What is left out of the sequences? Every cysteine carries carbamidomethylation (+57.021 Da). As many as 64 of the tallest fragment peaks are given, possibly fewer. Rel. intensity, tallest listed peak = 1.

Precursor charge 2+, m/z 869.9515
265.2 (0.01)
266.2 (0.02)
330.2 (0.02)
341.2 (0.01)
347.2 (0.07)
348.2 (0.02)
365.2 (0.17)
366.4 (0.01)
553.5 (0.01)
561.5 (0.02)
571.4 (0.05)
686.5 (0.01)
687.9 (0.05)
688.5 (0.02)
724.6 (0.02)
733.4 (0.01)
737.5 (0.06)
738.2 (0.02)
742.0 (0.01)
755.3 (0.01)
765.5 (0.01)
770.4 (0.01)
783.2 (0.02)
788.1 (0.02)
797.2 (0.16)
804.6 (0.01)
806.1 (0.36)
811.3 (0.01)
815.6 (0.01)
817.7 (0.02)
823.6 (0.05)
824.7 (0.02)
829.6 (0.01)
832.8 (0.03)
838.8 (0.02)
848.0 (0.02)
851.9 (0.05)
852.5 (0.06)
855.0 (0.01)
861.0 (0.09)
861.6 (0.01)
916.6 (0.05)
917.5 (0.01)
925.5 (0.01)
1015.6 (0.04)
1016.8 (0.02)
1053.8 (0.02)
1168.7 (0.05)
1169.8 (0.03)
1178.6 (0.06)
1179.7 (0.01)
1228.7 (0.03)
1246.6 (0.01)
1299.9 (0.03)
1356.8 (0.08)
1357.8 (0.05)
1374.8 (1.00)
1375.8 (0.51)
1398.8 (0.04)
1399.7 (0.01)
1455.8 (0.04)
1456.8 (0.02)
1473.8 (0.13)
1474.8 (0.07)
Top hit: KHVPVYVTEDMVGHK, 99%
PTMs: none
Formula: C78H123N21O22S
Monoisotopic mass: 1737.8872 Da
Precursor error: +0.7 ppm
Backbone bonds with an ion: 10 of 14
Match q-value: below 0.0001
Source protein: Small ribosomal subunit protein uS19 (rpsS, A6QJ88)
Location: 56-70
Stretches of unproven order: P4-V5, T8-E9, G13-K15
Peak labels: 347.2 -> b3-H2O, 365.2 -> b3, 366.4 -> b3 iso1, 571.4 -> y5, 686.5 -> y6, 687.9 -> y12++, 724.6 -> b6, 737.5 -> y13++, 797.2 -> b14++ or y14-H2O++, 806.1 -> y14++, 823.6 -> b7, 824.7 -> b7 iso1, 861.0 -> precursor-H2O++, 916.6 -> y8, 917.5 -> y8 iso1, 1015.6 -> y9, 1016.8 -> y9 iso1, 1168.7 -> b10, 1169.8 -> b10 iso1, 1178.6 -> y10, 1179.7 -> y10 iso1, 1299.9 -> b11, 1356.8 -> y12-H2O, 1374.8 -> y12, 1375.8 -> y12 iso1, 1398.8 -> b12, 1399.7 -> b12 iso1, 1473.8 -> y13, 1474.8 -> y13 iso1

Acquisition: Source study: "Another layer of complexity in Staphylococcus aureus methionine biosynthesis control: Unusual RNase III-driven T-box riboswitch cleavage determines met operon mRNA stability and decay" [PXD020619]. The sample is from Staphylococcus aureus subsp. aureus str. Newman. The sample: strain: Newman; material: cells; medium: chemically defined medium without methionine; treatment: methionine addition after methionine deprivation; dose: 10 mM methionine; time: 240 min after methionine addition; method: Orbitrap Elite, label-free. enzyme=trypsin. Fragment ions were generated by CID. MS2 resolution: low (0.5 m/z tolerance).